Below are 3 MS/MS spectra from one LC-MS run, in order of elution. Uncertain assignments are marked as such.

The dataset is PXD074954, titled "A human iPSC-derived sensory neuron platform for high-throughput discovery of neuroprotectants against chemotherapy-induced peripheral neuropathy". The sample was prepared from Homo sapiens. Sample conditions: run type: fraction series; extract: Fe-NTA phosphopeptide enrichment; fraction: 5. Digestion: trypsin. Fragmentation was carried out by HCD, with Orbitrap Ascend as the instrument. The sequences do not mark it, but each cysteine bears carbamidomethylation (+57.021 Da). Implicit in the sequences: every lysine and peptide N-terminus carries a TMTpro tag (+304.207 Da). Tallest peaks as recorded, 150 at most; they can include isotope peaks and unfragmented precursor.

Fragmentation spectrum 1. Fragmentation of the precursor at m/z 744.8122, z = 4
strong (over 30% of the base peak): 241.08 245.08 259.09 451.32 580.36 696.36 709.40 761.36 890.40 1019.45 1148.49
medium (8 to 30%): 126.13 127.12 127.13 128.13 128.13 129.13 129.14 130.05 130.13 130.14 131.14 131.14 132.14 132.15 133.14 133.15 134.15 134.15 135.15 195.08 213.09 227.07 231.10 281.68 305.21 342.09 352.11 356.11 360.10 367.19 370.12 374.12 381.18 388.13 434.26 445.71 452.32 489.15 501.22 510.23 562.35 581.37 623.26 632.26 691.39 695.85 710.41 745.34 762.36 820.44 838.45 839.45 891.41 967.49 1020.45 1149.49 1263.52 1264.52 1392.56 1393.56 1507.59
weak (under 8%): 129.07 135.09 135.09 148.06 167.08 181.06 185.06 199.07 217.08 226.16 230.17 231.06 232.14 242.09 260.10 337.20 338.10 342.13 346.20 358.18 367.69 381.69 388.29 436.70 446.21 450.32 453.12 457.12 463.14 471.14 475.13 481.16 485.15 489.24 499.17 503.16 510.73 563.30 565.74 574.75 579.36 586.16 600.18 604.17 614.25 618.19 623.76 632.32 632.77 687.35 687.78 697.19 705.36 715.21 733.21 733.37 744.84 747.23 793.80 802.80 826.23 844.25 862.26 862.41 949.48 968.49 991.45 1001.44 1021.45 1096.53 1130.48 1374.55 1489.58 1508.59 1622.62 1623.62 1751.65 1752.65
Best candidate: EES(-18.01)EEEEDEDDEEEEEEEK (confidence 80%) / EESE(-18.01)EEEDEDDEEEEEEEK (confidence 10%)
Positional isomers that this scan does not fully resolve.
Organism: Homo sapiens
Peak annotations, taking the likeliest candidate:
mz,ion
126.13,reporter ion
127.12,reporter ion
127.13,reporter ion
128.13,reporter ion
128.13,reporter ion
129.13,reporter ion
129.14,reporter ion
130.13,reporter ion
130.14,reporter ion
131.14,reporter ion
131.14,reporter ion
132.14,reporter ion
132.15,reporter ion
133.14,reporter ion
133.15,reporter ion
134.15,reporter ion
134.15,reporter ion
135.15,reporter ion
181.06,internal ES(-18.01)-H2O
199.07,internal ES(-18.01)
217.08,internal ED-CO
226.16,y1++
227.07,internal ED-H2O
231.06,internal DD
231.10,internal EE-CO
241.08,internal EE-H2O
242.09,internal EE-H2O 13C
245.08,internal ED
259.09,internal EE
260.10,internal EE 13C
281.68,y2-H2O++
305.21,tag ion
342.09,internal DED-H2O
346.20,y3-H2O++
356.11,internal EED-H2O
360.10,internal DED
370.12,internal EEE-H2O
374.12,internal EED
388.13,internal EEE
434.26,b1
451.32,y1
452.32,y1 13C
475.13,internal DEDD
489.15,internal EDED
503.16,internal EEED
562.35,y2-H2O
563.30,b2
580.36,y2
581.37,y2 13C
632.32,b3
691.39,y3-H2O
709.40,y3
710.41,y3 13C
733.37,a4
761.36,b4
762.36,b4 13C
820.44,y4-H2O
838.45,y4
839.45,y4 13C
862.41,a5
890.40,b5
891.41,b5 13C
949.48,y5-H2O
967.49,y5
968.49,y5 13C
991.45,a6
1001.44,b6-H2O
1019.45,b6
1020.45,b6 13C
1021.45,b6 13C2
1096.53,y6
1130.48,b7-H2O
1148.49,b7
1149.49,b7 13C
1263.52,b8
1264.52,b8 13C
1374.55,b9-H2O
1392.56,b9
1393.56,b9 13C
1489.58,b10-H2O
1507.59,b10
1508.59,b10 13C
1622.62,b11
1623.62,b11 13C
1751.65,b12
1752.65,b12 13C

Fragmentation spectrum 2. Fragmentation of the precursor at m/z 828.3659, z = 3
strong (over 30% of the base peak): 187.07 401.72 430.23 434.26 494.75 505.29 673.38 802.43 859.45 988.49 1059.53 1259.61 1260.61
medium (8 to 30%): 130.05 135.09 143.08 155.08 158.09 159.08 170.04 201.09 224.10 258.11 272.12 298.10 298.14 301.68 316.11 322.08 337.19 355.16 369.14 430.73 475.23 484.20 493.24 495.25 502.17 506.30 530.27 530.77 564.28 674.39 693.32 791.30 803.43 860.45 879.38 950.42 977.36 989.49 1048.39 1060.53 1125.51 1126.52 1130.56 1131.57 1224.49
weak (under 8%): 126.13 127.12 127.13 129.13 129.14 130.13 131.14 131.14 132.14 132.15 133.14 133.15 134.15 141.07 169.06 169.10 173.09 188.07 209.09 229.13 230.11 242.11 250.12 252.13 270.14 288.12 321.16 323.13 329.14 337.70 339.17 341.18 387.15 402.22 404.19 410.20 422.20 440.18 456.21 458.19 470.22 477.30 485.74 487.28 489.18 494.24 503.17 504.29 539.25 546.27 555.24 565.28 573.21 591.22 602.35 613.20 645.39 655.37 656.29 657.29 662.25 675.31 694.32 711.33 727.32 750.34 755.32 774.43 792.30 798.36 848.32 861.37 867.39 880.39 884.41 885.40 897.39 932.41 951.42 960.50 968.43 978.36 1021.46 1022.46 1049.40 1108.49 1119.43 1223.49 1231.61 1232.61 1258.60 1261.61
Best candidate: EAPAEGEAAEPGS(+79.97)PTAAEGEAAS (confidence 75%) / EAPAEGEAAEPGSPTAAEGEAAS(+79.97) (confidence 10%)
Positional isomers that this scan does not fully resolve.
Organism: Homo sapiens
Peak annotations, taking the likeliest candidate:
mz,ion
126.13,reporter ion
127.12,reporter ion
127.13,reporter ion
129.13,reporter ion
129.14,reporter ion
130.13,reporter ion
131.14,reporter ion
131.14,reporter ion
132.14,reporter ion
132.15,reporter ion
133.14,reporter ion
133.15,reporter ion
134.15,reporter ion
143.08,internal AA
155.08,internal PG
159.08,y2-H2O
169.06,internal EG-H2O
169.10,internal AP
173.09,internal TA
187.07,internal EG
188.07,internal EG 13C
201.09,internal AE
230.11,y3-H2O
252.13,internal PTA-H2O
258.11,internal AEG
270.14,internal PTA
272.12,internal EAA
298.10,internal EGE-H2O
298.14,internal PAE
316.11,internal EGE
322.08,internal PGS(+79.97)
329.14,internal GEAA
341.18,internal PTAA
355.16,internal PAEG
387.15,internal AEGE
434.26,b1
470.22,internal PTAAE
477.30,a2
484.20,internal PAEGE
487.28,b2-H2O
505.29,b2
506.30,b2 13C
555.24,internal PAEGEA
591.22,internal PGS(+79.97)PTA
602.35,b3
645.39,a4
655.37,b4-H2O
673.38,b4
674.39,b4 13C
774.43,a5
802.43,b5
803.43,b5 13C
859.45,b6
860.45,b6 13C
885.40,y10-H2O
960.50,a7
988.49,b7
989.49,b7 13C
1059.53,b8
1060.53,b8 13C
1130.56,b9
1131.57,b9 13C
1224.49,y13
1231.61,a10
1232.61,a10 13C
1259.61,b10
1260.61,b10 13C
1261.61,b10 13C2

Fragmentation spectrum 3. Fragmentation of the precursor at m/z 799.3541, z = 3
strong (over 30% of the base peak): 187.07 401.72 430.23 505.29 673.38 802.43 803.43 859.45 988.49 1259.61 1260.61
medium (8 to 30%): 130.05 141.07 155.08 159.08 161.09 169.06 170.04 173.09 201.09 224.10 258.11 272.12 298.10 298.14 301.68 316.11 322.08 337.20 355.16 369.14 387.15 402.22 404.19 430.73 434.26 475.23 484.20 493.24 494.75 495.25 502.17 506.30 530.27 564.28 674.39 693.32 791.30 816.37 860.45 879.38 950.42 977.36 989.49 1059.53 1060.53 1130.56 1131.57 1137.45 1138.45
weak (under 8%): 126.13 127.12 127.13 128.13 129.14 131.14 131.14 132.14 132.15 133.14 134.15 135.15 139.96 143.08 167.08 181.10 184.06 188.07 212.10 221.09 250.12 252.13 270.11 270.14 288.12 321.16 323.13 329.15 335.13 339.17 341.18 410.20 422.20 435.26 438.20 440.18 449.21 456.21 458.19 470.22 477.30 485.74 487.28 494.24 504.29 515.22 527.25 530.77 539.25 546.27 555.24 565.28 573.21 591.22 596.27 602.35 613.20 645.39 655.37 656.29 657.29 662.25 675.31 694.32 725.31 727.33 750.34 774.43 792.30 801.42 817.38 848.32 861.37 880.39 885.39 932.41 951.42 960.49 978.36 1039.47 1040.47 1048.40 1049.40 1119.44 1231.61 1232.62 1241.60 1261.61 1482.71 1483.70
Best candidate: EAPAEGEAAEPGS(+79.97)PTAAEGEAA (confidence 98%)
Matched intensity: 67%; Cleavages seen: 12 of 21; Organism: Homo sapiens
Peak annotations:
mz,ion
126.13,reporter ion
127.12,reporter ion
127.13,reporter ion
128.13,reporter ion
129.14,reporter ion
131.14,reporter ion
131.14,reporter ion
132.14,reporter ion
132.15,reporter ion
133.14,reporter ion
134.15,reporter ion
135.15,reporter ion
143.08,y2-H2O
155.08,internal PG
159.08,internal EG-CO
161.09,y2
169.06,internal EG-H2O
173.09,internal TA
187.07,internal EG
188.07,internal EG 13C
201.09,internal AE
252.13,internal PTA-H2O
258.11,internal AEG
270.14,internal PTA
272.12,y3-H2O
298.10,internal EGE-H2O
298.14,internal PAE
316.11,internal EGE
322.08,internal PGS(+79.97)
329.15,y4-H2O
341.18,internal PTAA
355.16,internal PAEG
387.15,internal AEGE
434.26,b1
435.26,b1 13C
458.19,y5-H2O
470.22,internal PTAAE
477.30,a2
484.20,internal PAEGE
487.28,b2-H2O
505.29,b2
506.30,b2 13C
527.25,internal PTAAEG
555.24,internal PAEGEA
591.22,internal PGS(+79.97)PTA
602.35,b3
645.39,a4
655.37,b4-H2O
673.38,b4
674.39,b4 13C
774.43,a5
802.43,b5
803.43,b5 13C
816.37,y9
817.38,y9 13C
859.45,b6
860.45,b6 13C
885.39,y10-H3PO4
960.49,a7
988.49,b7
989.49,b7 13C
1039.47,y12-H3PO4
1040.47,y12-H3PO4 13C
1059.53,b8
1060.53,b8 13C
1119.44,y12-H2O
1130.56,b9
1131.57,b9 13C
1137.45,y12
1138.45,y12 13C
1231.61,a10
1232.62,a10 13C
1241.60,b10-H2O
1259.61,b10
1260.61,b10 13C
1261.61,b10 13C2
1482.71,b13-H3PO4
1483.70,b13-H3PO4 13C